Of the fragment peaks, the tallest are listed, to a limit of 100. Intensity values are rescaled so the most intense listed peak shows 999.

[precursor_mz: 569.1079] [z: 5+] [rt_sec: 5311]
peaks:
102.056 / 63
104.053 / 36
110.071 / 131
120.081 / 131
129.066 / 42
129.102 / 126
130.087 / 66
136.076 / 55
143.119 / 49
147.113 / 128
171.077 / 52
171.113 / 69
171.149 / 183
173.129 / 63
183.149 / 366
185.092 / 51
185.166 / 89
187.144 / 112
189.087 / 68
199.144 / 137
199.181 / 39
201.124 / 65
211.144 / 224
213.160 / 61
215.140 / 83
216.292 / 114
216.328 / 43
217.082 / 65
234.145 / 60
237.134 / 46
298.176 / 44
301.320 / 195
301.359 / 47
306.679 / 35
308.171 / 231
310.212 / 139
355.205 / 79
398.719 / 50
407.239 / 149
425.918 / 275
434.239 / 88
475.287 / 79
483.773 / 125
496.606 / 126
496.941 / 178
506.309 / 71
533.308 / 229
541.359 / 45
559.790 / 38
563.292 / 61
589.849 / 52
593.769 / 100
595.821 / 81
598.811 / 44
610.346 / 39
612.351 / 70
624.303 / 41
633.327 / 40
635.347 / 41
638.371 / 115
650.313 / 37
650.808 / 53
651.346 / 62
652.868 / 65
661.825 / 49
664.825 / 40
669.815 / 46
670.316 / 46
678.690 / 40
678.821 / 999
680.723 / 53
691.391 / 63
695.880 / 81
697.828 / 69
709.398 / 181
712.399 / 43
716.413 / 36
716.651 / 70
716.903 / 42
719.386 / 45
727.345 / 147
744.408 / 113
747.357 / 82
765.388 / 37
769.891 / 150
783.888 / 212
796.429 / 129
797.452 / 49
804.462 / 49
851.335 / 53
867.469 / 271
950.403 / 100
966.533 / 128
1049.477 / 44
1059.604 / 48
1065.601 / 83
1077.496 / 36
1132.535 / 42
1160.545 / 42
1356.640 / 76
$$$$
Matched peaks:
* 147.113 = y1
* 234.145 = y2
* 475.287 = y5
* 612.351 = y6
* 306.679 = y6++
* 709.398 = y7
* 355.205 = y7++
* 237.134 = y7+++
* 796.429 = y8
* 398.719 = y8++
* 867.469 = y9
* 434.239 = y9++
* 966.533 = y10
* 483.773 = y10++
* 1065.601 = y11
* 533.308 = y11++
* 589.849 = y12++
* 638.371 = y13++
* 425.918 = y13+++
* 171.113 = b2
* 308.171 = b3
* 407.239 = b4
* 506.309 = b5
* 635.347 = b6
* 598.811 = b10++
* 650.313 = b11++
* 1356.640 = b12
* 678.821 = b12++
* 727.345 = b13++
* 783.888 = b14++
* 129.102 = y1-H2O
* 130.087 = y1-NH3
* 201.124 = y4-NH3++
* 691.391 = y7-H2O
* 669.815 = b12-H2O++
* 670.316 = b12-NH3++
* 143.119 = a2
* 129.066 = internal-GA
* 171.149 = internal-VV-CO
* 183.149 = internal-PL-CO
* 185.092 = internal-SP
* 185.166 = internal-IV-CO
* 199.144 = internal-VV
* 211.144 = internal-PL
* 213.160 = internal-IV
* 310.212 = internal-PIV
* 563.292 = internal-PHGALS
* 102.056 = imm E
* 110.071 = imm H
* 120.081 = imm F
Proposed peptides:
1) GLHVVEFREECGPLPIVVASPHGALSK (0.99)
Monoisotopic mass: 2840.5007 Da | Precursor error: +0.8 ppm | Protein match: Small ribosomal subunit protein uS5m (Mrps5, Q99N87) | Location: 369-395 | Organism: Mus musculus

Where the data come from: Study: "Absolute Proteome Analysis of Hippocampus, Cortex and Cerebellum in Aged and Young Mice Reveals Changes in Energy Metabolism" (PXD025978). The sample was sourced from Mus musculus. Sample details: strain: C57BL/10J; extract: SDS lysate, MED FASP LysC and trypsin digest. Protein cleavage by trypsin. These are HCD spectra acquired on Q Exactive HF.